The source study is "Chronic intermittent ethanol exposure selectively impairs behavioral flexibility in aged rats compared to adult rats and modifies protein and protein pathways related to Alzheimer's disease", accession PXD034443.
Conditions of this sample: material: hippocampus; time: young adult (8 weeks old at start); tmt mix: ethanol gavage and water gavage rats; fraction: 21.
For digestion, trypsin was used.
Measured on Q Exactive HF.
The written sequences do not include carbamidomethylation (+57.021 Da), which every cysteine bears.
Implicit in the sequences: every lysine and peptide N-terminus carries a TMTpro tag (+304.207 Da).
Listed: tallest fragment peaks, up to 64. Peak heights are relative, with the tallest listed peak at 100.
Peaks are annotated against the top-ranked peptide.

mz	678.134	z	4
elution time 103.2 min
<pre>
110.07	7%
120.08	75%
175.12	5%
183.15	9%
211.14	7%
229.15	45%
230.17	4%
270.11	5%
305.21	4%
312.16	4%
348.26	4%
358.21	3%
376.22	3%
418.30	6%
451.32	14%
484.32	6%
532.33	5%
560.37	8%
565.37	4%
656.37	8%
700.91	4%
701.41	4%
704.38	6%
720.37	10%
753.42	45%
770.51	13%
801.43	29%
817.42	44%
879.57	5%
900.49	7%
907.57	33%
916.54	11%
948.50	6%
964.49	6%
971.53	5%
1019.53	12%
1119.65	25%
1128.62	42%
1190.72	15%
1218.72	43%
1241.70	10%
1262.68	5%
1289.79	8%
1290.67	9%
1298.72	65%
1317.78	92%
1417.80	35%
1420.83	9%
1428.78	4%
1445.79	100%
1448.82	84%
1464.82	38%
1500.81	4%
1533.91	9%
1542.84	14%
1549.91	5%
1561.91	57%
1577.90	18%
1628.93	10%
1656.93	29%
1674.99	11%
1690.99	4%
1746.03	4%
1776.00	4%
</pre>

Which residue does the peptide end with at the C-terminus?
Arginine, i.e. R.

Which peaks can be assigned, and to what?
* 175.12 = y1
* 532.33 = y4
* 704.38 = y6
* 801.43 = y7
* 948.50 = y8
* 1019.53 = y9
* 418.30 = b1
* 560.37 = b3
* 770.51 = b5
* 907.57 = b6
* 1119.65 = b8
* 1218.72 = b9
* 1317.78 = b10
* 1464.82 = b11
* 1577.90 = b12
* 1690.99 = b13
* 879.57 = a6
* 1190.72 = a9
* 1289.79 = a10
* 1549.91 = a12
* 270.11 = internal PGD
* 312.16 = internal PDV
* 358.21 = internal ILM
* 110.07 = immonium H
* 120.08 = immonium F
* 305.21 = tag ion

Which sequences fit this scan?
1. LAAPIHPDVVM[+15.9949]LIAFPGDILMR	confident

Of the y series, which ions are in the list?
y1, y4, y6, y7, y8 and y9.

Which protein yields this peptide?
Excitatory amino acid transporter 2 (Slc1a2, P31596), residues 66 to 87 (shared; other genes: 4).

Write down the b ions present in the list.
b1, b3, b5, b6, b8, b9, b10, b11, b12 and b13.

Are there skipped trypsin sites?
Zero.